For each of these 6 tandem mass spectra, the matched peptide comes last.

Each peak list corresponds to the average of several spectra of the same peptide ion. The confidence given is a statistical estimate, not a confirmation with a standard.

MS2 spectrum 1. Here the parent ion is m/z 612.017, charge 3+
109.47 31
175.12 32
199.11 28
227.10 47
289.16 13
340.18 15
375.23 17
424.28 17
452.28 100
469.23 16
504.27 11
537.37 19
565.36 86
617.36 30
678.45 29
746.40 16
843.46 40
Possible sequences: {"[+304.2054]-FLIAGGGAPEIELSR": "99%"}
Backbone bonds with an ion: 9 of 14
Order taken from the database: A4-A8, L13-S14
Annotation:
175.12,y1
375.23,y3
504.27,y4
617.36,y5
746.40,y6
843.46,y7
452.28,b1
565.36,b2
678.45,b3
424.28,a1
537.37,a2
199.11,internal PE-CO
227.10,internal PE
340.18,internal PEI
469.23,internal PEIE

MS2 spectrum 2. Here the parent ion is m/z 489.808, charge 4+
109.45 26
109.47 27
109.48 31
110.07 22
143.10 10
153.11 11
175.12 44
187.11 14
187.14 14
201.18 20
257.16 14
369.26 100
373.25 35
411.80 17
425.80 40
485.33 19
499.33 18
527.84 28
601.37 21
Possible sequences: {"[+304.2054]-K[+304.2054]LFGVTTLDVVR": "99%"}
Backbone bonds with an ion: 7 of 11
Order taken from the database: V5-T7, L8-D9
Annotation:
175.12,y1
373.25,y3
601.37,y5
369.26,b1(2+)
425.80,b2(2+)
499.33,b3(2+)
527.84,b4(2+)
257.16,y2-NH3

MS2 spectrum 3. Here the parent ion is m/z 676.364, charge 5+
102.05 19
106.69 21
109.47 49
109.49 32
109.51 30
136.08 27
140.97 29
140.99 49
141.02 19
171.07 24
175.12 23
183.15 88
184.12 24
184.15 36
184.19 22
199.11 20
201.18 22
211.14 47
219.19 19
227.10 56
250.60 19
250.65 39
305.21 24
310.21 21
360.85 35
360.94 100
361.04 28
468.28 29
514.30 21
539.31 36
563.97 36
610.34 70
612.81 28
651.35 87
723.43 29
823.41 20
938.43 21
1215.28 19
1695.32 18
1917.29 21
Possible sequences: {"[+304.2054]-YAAISQDNGLVPIVEPEILLDGDHPIER": "90%"}
Backbone bonds with an ion: 9 of 27
Order taken from the database: S5-L20, G22-D23, P25-E27
Annotation:
175.12,y1
514.30,y4
651.35,y5
823.41,y7
938.43,y8
468.28,b1
539.31,b2
610.34,b3
723.43,b4
310.21,internal LVP
102.05,imm. E
136.08,imm. Y
305.21,tag ion

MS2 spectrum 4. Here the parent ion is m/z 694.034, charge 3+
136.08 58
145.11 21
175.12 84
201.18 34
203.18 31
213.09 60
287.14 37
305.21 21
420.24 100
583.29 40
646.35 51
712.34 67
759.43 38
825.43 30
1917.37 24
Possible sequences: {"[+304.2054]-N[+0.9840]YELPDGQVITIGAER": "90%"}
Backbone bonds with an ion: 7 of 15
Order taken from the database: P5-V9, T11-E15
Annotation:
175.12,y1
646.35,y6
759.43,y7
420.24,b1
583.29,b2
712.34,b3
825.43,b4
287.14,y2-NH3
213.09,internal PD
136.08,imm. Y
305.21,tag ion

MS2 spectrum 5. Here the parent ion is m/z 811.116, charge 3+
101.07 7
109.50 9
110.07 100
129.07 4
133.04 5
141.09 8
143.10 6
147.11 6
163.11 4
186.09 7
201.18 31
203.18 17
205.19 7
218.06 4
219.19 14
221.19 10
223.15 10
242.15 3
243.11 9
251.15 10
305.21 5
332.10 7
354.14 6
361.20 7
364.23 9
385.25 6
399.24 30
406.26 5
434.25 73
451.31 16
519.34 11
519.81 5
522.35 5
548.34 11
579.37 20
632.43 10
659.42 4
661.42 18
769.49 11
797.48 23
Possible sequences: {"[+304.2054]-EILHIQGGQC[+57.0215]GNQIGAK[+304.2054]": "90%"}
Backbone bonds with an ion: 6 of 16
Order taken from the database: I2-H4, I5-Q6, G7-I14
Annotation:
451.31,y1
522.35,y2
579.37,y3
434.25,b1
797.48,b4
399.24,b4(2+)
519.81,b6(2+)
406.26,a1
519.34,a2
632.43,a3
769.49,a4
129.07,internal GA
186.09,internal QG
218.06,internal C[+57.0215]G
223.15,internal LH-CO
242.15,internal IQ
243.11,internal NQ
251.15,internal LH
332.10,internal C[+57.0215]GN
364.23,internal ILH
101.07,imm. Q
110.07,imm. H
133.04,imm. C(cam)
305.21,tag ion

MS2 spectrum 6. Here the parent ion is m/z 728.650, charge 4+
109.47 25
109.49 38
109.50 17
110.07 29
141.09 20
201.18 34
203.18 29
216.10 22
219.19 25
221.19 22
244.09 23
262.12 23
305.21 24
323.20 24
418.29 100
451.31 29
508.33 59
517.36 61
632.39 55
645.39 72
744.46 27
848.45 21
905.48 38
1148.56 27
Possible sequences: {"[+304.2054]-LVDTN[+0.9840]GAGDAFVGGFLSQLVHGK[+304.2054]": "90%"}
Backbone bonds with an ion: 10 of 22
Order taken from the database: T4-N5, A7-D9, A10-L19
Annotation:
451.31,y1
508.33,y2
645.39,y3
323.20,y3(2+)
744.46,y4
418.29,b1
517.36,b2
632.39,b3
848.45,b5
905.48,b6
1148.56,b9
216.10,internal SQ
244.09,internal N[+0.9840]GA
262.12,internal GGF
110.07,imm. H
305.21,tag ion

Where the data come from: The origin of the sample is Arabidopsis thaliana. Method used for fragmentation: HCD.